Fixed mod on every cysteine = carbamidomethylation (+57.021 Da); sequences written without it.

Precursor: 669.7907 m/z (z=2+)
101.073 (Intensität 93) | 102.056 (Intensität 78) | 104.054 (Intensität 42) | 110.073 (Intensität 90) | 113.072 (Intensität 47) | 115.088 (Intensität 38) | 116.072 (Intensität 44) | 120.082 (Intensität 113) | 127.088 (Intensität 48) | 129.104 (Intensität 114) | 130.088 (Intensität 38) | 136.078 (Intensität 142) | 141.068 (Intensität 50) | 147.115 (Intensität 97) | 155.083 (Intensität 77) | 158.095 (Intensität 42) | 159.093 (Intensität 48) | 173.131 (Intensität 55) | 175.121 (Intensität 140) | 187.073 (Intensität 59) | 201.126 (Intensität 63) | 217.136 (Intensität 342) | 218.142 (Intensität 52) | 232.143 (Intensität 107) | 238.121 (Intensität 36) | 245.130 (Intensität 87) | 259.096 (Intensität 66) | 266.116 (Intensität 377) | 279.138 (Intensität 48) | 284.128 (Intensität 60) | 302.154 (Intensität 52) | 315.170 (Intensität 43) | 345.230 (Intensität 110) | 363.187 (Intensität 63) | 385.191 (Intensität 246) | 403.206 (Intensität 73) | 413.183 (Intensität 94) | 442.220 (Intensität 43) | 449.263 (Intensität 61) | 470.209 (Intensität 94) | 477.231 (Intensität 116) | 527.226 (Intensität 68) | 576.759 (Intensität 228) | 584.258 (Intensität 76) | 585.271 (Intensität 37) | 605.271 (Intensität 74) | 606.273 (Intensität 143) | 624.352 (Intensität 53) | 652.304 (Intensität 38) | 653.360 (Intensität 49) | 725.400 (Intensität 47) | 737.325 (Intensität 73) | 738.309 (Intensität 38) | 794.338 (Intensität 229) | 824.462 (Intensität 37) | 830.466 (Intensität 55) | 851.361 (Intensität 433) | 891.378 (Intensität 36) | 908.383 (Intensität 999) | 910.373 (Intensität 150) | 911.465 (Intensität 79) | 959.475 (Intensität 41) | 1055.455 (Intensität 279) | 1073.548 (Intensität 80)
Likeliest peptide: EGPFGGGMENMGR
Certainty: 99%
Formula: C54H83N17O19S2; Error: +13.1 ppm; Intensity explained: 66%; Source protein: Heterogeneous nuclear ribonucleoprotein M (HNRNPM, P52272); Position in protein: 350-362; Precursor neutral mass: 1337.567 Da; Termini: one end was not made by the enzyme
Fragment ions: 175.12 [y1] | 232.14 [y2] | 363.19 [y3] | 477.23 [y4] | 606.27 [y5] | 737.33 [y6] | 794.34 [y7] | 851.36 [y8] | 908.38 [y9] | 1055.46 [y10] | 576.76 [y11++] | 605.27 [y12++] | 187.07 [b2] | 284.13 [b3] | 158.10 [y1-NH3] | 266.12 [b3-H2O] | 413.18 [b4-H2O] | 470.21 [b5-H2O] | 527.23 [b6-H2O] | 584.26 [b7-H2O] | 102.06 [a1] | 127.09 [GP-CO internal] | 155.08 [GP internal] | 217.14 [PF-CO internal] | 245.13 [PF internal] | 302.15 [GPF internal] | 104.05 [imm. M] | 120.08 [imm. F] | 218.14 [PF-CO internal 13C]

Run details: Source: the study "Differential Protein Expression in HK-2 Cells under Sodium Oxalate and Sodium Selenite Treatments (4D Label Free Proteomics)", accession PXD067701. Species sampled: Homo sapiens. Experimental condition: strain: HK-2; material: cells; treatment: sodium oxalate. Proteins were subjected to digestion with trypsin. Mass spectrometer: Q Exactive. Fragmentation method: HCD.